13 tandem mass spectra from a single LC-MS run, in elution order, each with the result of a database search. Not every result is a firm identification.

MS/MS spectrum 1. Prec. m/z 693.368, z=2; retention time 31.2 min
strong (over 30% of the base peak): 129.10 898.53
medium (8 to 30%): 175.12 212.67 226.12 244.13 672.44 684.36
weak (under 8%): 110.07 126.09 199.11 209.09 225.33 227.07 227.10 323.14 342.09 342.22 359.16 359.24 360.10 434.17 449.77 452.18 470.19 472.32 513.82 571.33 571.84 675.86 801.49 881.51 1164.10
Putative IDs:
1. EDDKPETVIK[+56.0262]R - probable, 90%
Elemental formula: C59H100N16O22
Intensity explained: 62%
Cleavages seen: 8 of 10
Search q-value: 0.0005
Protein's organism: Mus musculus
Order taken from the database: E1-D2, T7-V8
Fragment ions:
y1 175.12
y2 359.24
y3 472.32
y5 672.44
y6 801.49
y7 898.53
y7 2+ 449.77
y8 2+ 513.82
y9 2+ 571.33
b3 360.10
y2-NH3 342.22
y7-NH3 881.51
b2-H2O 227.07
b3-H2O 342.09
b4-H2O 470.19
precursor-H2O 2+ 684.36
int(PE-CO) 199.11
int(PE-H2O) 209.09
int(PE) 227.10
int(DK) 244.13
int(DDK) 359.16

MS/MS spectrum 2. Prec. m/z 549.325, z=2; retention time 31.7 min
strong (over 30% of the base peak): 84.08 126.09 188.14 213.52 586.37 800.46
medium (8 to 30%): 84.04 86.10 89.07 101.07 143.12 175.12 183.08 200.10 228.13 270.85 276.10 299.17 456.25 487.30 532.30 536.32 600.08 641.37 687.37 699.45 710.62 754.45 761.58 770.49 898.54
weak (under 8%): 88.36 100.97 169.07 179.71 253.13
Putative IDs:
1. AQQALVQK[+56.0262]R - probable, 90%
Elemental formula: C47H84N16O14
Intensity explained: 32%
Cleavages seen: 6 of 8
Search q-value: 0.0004
Protein's organism: Mus musculus
Order taken from the database: A1-Q2, Q7-K8
Fragment ions:
y1 175.12
y3 487.30
y4 586.37
y5 699.45
y6 770.49
y7 898.54
b2 200.10
b2-NH3 183.08
imm. Q-NH3 84.04
imm. L/I 86.10
imm. Q 101.07

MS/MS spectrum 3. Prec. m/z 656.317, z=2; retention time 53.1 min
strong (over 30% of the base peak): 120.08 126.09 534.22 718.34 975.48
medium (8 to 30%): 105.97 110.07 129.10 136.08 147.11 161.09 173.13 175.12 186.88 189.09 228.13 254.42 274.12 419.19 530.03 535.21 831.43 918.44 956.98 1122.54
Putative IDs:
1. TSFGSLK[+56.0262]DEDR isolated at M+1 - probable, 90%
Elemental formula: C55H87N15O22
Intensity explained: 64%
Cleavages seen: 8 of 10
Protein's organism: Mus musculus
Order taken from the database: T1-S2, E9-D10
Fragment ions:
y1 175.12
y3 419.19
y4 534.22
y5 718.34
y6 831.43
y7 918.44
y8 975.48
y9 1122.54
b2 189.09
a2 161.09
imm. F 120.08

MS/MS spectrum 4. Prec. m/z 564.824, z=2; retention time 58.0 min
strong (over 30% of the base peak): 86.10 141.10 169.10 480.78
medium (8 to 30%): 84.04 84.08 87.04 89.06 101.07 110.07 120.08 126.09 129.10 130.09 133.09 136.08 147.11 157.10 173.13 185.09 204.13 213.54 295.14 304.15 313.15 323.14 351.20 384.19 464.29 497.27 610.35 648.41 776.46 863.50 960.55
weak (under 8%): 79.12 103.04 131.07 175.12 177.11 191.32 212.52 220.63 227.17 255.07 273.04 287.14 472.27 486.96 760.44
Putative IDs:
1. PAPSQALLFGK - confident, 99%
Elemental formula: C53H85N13O14
Intensity explained: 73%
Cleavages seen: 8 of 10
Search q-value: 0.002
Order taken from the database: P1-A2, A6-L7
Fragment ions:
y1 147.11
y2 204.13
y3 351.20
y4 464.29
y6 648.41
y7 776.46
y8 863.50
y9 960.55
y9 2+ 480.78
b2 169.10
y1-H2O 129.10
y1-NH3 130.09
y9-NH3 2+ 472.27
b8-H2O 760.44
a2 141.10
int(PS-CO) 157.10
int(PS) 185.09
int(LL) 227.17
int(SQA) 287.14
int(PSQ-H2O) 295.14
int(PSQ) 313.15
int(APSQ) 384.19
int(PSQAL) 497.27
imm. Q-NH3 84.04
imm. K-NH3 84.08
imm. L/I 86.10
imm. Q 101.07
imm. F 120.08

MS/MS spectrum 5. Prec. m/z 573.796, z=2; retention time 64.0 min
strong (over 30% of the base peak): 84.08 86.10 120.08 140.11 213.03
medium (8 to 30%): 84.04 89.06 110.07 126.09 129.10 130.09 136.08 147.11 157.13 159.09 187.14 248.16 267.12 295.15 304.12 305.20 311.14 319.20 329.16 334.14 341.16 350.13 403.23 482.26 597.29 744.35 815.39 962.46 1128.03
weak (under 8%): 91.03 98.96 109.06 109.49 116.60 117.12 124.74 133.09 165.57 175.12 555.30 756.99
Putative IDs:
1. K[+56.0262]FAFDYATK - probable, 85%
2. anything else - unlikely, 15%
Elemental formula: C56H79N11O15
Intensity explained: 43%
Cleavages seen: 8 of 8
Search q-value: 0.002
Protein's organism: Mus musculus
Cleavage: one end was not made by the enzyme
Order taken from the database: none
Fragment ions:
y1 147.11
y2 248.16
y3 319.20
y4 482.26
y5 597.29
y6 744.35
y7 815.39
y8 962.46
b3 403.23
y1-H2O 129.10
y1-NH3 130.09
a1 157.13
int(AFD) 334.14
int(DYA) 350.13
imm. K-NH3 84.08
imm. F 120.08
imm. Y 136.08

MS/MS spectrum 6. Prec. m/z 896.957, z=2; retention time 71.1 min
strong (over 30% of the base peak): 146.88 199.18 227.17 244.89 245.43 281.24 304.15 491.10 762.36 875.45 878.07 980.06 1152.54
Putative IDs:
1. ILAGDK[+42.0106]NYITEDELR isolated at M+1 - likely, 75%
2. anything else - unlikely, 25%
Fragment ions:
y6 762.36
y7 875.45
y9 1152.54
b2 227.17
a2 199.18

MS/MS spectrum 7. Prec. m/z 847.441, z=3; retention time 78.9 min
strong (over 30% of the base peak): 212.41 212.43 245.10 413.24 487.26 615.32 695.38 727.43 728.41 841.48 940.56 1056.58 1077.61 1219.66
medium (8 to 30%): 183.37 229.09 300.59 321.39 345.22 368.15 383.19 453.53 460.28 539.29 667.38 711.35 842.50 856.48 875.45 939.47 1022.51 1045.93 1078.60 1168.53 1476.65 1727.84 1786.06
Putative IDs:
1. LGRPDGVPM[+15.9949]PDK[+42.0106]YSLEPVAAELK - probable, 90%
Elemental formula: C113H182N28O36S
Intensity explained: 31%
Cleavages seen: 8 of 22
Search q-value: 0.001
Protein's organism: Mus musculus
Cleavage: one end was not made by the enzyme
Order taken from the database: L1-D5, G6-V7, P8-M9, P10-K12, S14-L15, P17-A19, A20-K23
Fragment ions:
y4 460.28
y7 727.43
y8 856.48
y10 1056.58
y11 1219.66
b5 539.29
b7 695.38
b9 939.47
a7 667.38
int(PDK[+42.0106]) 383.19

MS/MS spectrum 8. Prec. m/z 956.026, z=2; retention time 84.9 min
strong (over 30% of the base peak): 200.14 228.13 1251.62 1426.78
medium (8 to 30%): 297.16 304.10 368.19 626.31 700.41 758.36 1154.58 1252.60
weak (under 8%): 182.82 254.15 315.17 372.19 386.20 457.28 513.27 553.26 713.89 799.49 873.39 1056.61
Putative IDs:
1. NISAVPSWSK[+42.0106]VNQGLIR - probable, 90%
Elemental formula: C85H139N25O25
Intensity explained: 60%
Cleavages seen: 6 of 16
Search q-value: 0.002
Protein's organism: Mus musculus
Cleavage: one end was not made by the enzyme
Order taken from the database: N1-I2, P6-W8, S9-V11, N12-R17
Fragment ions:
y6 700.41
y9 1056.61
y12 1426.78
y12 2+ 713.89
b2 228.13
b3 315.17
b4 386.20
b3-H2O 297.16
b4-H2O 368.19
a2 200.14

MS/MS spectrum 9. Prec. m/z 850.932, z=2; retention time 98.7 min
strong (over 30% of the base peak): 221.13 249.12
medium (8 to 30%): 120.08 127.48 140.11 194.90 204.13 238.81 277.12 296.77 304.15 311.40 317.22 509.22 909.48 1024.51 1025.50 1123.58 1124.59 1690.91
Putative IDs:
1. TFESLVDFC[+57.0215]K[+56.0262]TLGK - possible, 40%
2. anything else - possible, 60%
Fragment ions:
y2 204.13
y3 317.22
y7 909.48
y8 1024.51
y9 1123.58
b2 249.12
a2 221.13
int(FE) 277.12
imm. F 120.08

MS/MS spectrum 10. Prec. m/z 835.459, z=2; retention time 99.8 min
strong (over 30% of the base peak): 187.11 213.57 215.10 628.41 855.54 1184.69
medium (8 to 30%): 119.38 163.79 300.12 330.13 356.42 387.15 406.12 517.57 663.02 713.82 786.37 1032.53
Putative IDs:
1. DVDGVTDINLGK[+56.0262]LVR - possible, 40%
2. anything else - possible, 60%
Fragment ions:
y5 628.41
y7 855.54
y10 1184.69
b2 215.10
b3 330.13
b4 387.15
a2 187.11

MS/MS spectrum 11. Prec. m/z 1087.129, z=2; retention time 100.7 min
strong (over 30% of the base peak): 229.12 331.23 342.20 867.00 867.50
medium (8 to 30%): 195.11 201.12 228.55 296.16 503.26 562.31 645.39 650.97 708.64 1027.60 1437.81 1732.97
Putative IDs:
1. VELVPPTPAEIPTAIQSVK[+56.0262]K - unlikely, 35%
2. anything else - likely, 65%
Fragment ions:
y2 331.23
y5 645.39
y9 1027.60
y13 1437.81
y16 1732.97
y16 2+ 867.00
b2 229.12
b3 342.20
a2 201.12
int(PP) 195.11
int(PPT) 296.16
y16 2+ isotope 867.50

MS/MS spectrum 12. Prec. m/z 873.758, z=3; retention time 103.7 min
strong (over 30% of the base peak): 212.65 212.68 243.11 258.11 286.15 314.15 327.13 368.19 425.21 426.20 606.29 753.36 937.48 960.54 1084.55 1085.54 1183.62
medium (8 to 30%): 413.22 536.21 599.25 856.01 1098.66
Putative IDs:
1. GANAVGYTNYPDNVVFK[+56.0262]FC[+57.0215]EVAK - possible, 40%
2. anything else - possible, 60%
Fragment ions:
y5 606.29
y6 753.36
y7 937.48
y8 1084.55
y9 1183.62
b3 243.11
b4 314.15
b5 413.22
a4 286.15
int(PDN) 327.13
int(PDNV) 426.20
int(FC[+57.0215]EV) 536.21

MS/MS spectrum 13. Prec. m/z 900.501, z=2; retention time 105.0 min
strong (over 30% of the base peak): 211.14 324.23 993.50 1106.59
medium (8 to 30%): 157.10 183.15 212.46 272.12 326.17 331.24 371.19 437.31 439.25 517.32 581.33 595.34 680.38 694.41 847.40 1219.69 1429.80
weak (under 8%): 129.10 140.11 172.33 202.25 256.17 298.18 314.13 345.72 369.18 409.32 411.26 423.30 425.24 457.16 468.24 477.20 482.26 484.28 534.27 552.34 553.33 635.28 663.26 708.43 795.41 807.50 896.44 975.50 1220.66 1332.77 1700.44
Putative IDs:
1. VGVDPLIIPTDYWK[+56.0262]K - probable, 90%
Elemental formula: C87H134N18O23
Intensity explained: 80%
Cleavages seen: 12 of 14
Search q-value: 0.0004
Protein's organism: Mus musculus
Order taken from the database: V1-G2, K14-K15
Fragment ions:
y2 331.24
y3 517.32
y4 680.38
y5 795.41
y6 896.44
y7 993.50
y8 1106.59
y9 1219.69
y10 1332.77
y11 1429.80
b2 157.10
b3 256.17
b4 371.19
b5 468.24
b6 581.33
b7 694.41
b8 807.50
y7-H2O 975.50
a2 129.10
int(PL-CO) 183.15
int(PL) 211.14
int(GVD) 272.12
int(PTD) 314.13
int(PLI) 324.23
int(DPL) 326.17
int(GVDP) 369.18
int(VDPL) 425.24
int(PLII) 437.31
int(DPLI) 439.25
int(PTDYWK[+56.0262]) 847.40

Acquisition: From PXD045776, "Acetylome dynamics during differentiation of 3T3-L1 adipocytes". Organism(s): Mus musculus. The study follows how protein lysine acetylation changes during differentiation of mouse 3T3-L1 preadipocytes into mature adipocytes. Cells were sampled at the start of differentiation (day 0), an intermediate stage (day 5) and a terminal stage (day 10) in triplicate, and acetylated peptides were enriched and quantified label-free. Sample details: strain: 3T3-L1; material: differentiating adipocyte cells; extract: acetyl-lysine peptide immunoaffinity enrichment. Peptides were produced with trypsin as the protease. The data come from Q Exactive HF.